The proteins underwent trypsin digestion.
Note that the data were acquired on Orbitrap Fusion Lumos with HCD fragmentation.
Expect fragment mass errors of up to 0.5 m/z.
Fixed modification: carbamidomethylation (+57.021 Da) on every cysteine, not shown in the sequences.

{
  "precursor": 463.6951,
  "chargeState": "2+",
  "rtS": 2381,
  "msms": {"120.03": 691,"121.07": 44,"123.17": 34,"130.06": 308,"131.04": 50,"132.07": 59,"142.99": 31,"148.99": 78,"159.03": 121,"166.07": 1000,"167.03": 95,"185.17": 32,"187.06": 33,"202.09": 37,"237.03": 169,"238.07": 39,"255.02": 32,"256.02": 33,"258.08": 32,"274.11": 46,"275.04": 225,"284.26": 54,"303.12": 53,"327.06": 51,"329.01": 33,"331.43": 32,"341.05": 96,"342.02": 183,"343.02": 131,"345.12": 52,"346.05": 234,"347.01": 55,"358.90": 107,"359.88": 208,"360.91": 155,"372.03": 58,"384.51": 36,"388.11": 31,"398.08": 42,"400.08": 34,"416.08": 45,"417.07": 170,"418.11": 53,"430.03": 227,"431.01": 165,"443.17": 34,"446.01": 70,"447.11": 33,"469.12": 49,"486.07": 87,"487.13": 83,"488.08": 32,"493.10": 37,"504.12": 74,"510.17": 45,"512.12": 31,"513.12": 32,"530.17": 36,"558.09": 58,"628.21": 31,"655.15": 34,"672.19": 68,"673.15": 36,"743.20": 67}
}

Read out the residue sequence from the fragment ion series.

Neutral precursor mass: 925.376 Da, from m/z 463.6951 at charge 2+.

We read the y series from the C-terminus, starting from water plus a proton (19.018):
y1 166.07: +147.05 = F
y2 237.03: +70.96 = A
y4 510.17: +273.14 = possibly C(+57.02) + L/I, or S + W (order not shown)
Going from the last y ion to the whole peptide (MH+): 416.21 = an unread stretch

b ladder as read from the N-terminus, with a proton (1.007) as the base:
b2 275.04: +274.03 = possibly C(+57.02) + N, or H + H (order not shown)
b3 346.05: +71.01 = A
b4 417.07: +71.02 = A
b5 504.12: +87.05 = S
Last b ion to MH+ minus water: 404.25 = an unread stretch

Across the two ladders, b 504.12 to the complement of y 237.03: 186.24 = W

Result: [274.03]AASWAF, incomplete where a mass is shown.

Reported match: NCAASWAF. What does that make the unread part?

Gap 274.03 -> NC(+57.02) (274.074)
Calculated mass 925.375 Da; observed 925.376 Da.

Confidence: 0.99
Assigned peaks:
imm F 120.03
imm W 159.03
y1 166.07
y2 237.03
b2-NH3 258.08
b2 275.04
b3-NH3 329.01
b3 346.05
b4-NH3 400.08
b4 417.07
b4 13C 418.11
b5-H2O 486.07
b5 504.12
y4 510.17
b6-H2O 672.19
b7-H2O 743.20